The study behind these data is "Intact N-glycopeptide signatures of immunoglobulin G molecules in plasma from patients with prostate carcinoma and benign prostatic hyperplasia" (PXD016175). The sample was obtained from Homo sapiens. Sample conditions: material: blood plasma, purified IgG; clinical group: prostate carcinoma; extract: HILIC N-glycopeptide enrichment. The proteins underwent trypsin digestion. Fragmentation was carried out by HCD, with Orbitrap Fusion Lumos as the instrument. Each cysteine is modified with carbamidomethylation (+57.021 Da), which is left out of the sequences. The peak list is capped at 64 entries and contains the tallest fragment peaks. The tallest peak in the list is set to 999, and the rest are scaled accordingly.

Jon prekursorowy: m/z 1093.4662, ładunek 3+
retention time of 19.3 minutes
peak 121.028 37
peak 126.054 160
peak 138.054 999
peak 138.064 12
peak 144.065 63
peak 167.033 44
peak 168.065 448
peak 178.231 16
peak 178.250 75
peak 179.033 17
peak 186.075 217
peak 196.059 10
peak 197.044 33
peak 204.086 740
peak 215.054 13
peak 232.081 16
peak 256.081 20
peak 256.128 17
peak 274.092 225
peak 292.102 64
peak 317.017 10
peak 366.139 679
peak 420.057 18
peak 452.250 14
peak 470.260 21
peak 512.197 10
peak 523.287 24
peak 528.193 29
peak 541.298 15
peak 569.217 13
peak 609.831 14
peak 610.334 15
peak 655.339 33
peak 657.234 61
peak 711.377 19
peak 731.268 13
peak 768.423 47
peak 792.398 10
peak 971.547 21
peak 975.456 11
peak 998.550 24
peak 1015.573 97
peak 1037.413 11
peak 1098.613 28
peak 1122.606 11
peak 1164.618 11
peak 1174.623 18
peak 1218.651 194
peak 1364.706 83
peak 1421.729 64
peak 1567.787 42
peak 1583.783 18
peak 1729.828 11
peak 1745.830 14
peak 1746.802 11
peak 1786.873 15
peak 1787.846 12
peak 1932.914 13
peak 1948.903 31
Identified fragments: no assignments
Suggested sequence: no peptide assigned
Observed mass: 3277.377 Da